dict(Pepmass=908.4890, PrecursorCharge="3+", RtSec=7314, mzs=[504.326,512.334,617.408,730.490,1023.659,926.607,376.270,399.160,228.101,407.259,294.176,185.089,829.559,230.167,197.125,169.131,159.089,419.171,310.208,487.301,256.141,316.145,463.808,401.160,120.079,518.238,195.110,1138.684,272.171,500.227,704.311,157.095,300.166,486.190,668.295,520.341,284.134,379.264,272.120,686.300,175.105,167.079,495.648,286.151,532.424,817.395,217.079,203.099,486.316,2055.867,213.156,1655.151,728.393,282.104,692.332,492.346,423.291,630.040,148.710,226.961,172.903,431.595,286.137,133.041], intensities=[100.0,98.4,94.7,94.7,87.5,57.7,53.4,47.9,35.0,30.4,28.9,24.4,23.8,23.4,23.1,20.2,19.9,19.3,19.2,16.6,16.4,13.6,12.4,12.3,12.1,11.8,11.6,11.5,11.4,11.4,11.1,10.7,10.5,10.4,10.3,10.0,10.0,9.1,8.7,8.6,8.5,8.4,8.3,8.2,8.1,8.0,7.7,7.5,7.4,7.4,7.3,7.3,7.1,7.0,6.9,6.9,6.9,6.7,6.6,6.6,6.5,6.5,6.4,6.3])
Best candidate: TTSEVWLIDGLSPWDPPVLIQK(+229.16) (confident, 99%)
Calculated monoisotopic mass: 2722.4785 Da
Mass error: -12.2 ppm
Cleavages seen: 13 of 21
Species: Mus musculus
Measured neutral mass: 2722.445 Da
Labelled peaks: 159.089 imm(W), 169.131 int. PV-CO, 175.105 a2, 185.089 b2-H2O, 195.110 int. PP, 197.125 int. PV, 203.099 b2, 213.156 int. VL, 217.079 int. SE, 230.167 whole tag, 256.141 int. PW-CO, 272.120 b3-H2O, 272.171 int. WL-CO, 284.134 int. PW, 286.137 int. IDG, 286.151 int. VW, 294.176 int. PPV, 300.166 int. WL, 310.208 int. PVL, 316.145 int. SEV, 376.270 y1, 399.160 int. PWD, 401.160 b4-H2O, 407.259 int. PPVL, 419.171 b4, 423.291 int. PVLI, 463.808 y6++, 486.190 int. SPWD, 486.316 y2-H2O, 487.301 y2-NH3, 500.227 b5-H2O, 504.326 y2, 512.334 y7++, 518.238 b5, 520.341 int. PPVLI, 617.408 y3, 686.300 b6-H2O, 692.332 int. PWDPPV, 704.311 b6, 730.490 y4, 817.395 b7, 829.559 y5, 926.607 y6, 1023.659 y7, 1138.684 y8

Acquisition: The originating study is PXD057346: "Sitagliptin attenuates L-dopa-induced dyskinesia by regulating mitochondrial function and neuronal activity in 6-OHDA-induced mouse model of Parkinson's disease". Organism: Mus musculus. The sample: run type: fraction series; material: striatum; mixed conditions: vehicle + L-dopa and sitagliptin + L-dopa; fraction: fraction 07. Enzyme used for proteolysis: trypsin. Spectra were recorded on Orbitrap Exploris 240 using HCD fragmentation.